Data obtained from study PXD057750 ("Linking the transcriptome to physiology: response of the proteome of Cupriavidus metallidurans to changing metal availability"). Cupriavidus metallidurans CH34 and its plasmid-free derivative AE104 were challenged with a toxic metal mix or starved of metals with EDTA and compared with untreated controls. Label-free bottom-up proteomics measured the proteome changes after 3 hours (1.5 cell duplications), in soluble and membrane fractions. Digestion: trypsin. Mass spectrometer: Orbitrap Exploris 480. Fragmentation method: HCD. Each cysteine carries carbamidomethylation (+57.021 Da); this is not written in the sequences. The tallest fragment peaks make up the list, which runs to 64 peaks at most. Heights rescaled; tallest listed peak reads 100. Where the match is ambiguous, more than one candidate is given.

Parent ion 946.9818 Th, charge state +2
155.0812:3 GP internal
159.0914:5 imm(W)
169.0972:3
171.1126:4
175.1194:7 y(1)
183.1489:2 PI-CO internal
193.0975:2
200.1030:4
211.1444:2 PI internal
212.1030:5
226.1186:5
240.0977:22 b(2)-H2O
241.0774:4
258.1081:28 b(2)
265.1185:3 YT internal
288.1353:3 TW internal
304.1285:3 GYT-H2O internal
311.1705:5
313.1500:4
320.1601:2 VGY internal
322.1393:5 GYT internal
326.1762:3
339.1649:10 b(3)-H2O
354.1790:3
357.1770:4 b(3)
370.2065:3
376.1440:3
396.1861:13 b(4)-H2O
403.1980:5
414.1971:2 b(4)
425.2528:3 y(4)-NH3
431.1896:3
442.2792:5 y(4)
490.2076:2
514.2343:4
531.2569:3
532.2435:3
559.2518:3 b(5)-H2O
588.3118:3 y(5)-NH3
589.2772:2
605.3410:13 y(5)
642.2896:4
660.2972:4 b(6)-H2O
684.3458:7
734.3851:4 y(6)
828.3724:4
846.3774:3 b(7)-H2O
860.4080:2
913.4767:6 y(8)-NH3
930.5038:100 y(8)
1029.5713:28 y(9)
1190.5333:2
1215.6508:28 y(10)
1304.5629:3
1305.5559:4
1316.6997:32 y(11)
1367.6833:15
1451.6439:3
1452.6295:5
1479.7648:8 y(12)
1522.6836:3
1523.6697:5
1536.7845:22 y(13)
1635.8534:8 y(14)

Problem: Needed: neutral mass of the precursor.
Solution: Result 1891.949 Da; calc: (m/z − 1.00728) × 2.

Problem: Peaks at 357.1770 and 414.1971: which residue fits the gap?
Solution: The difference is 57.0201, which corresponds to glycine (G), residue mass 57.0215.

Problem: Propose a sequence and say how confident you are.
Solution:
1. EQVGYTWVPVEYGPIR - 0.99

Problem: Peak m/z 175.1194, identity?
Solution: What appears at m/z 175.1194 is y(1), namely the last residue (R), charge 1+.

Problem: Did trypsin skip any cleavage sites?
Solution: Count: 0.

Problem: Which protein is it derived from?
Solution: Metallo-beta-lactamase putative exported protein (Rmet_5335, Q1LCD2), residues 333 to 348.

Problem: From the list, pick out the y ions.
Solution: y1, y4, y5, y6, y8, y9, y10, y11, y12, y13 and y14.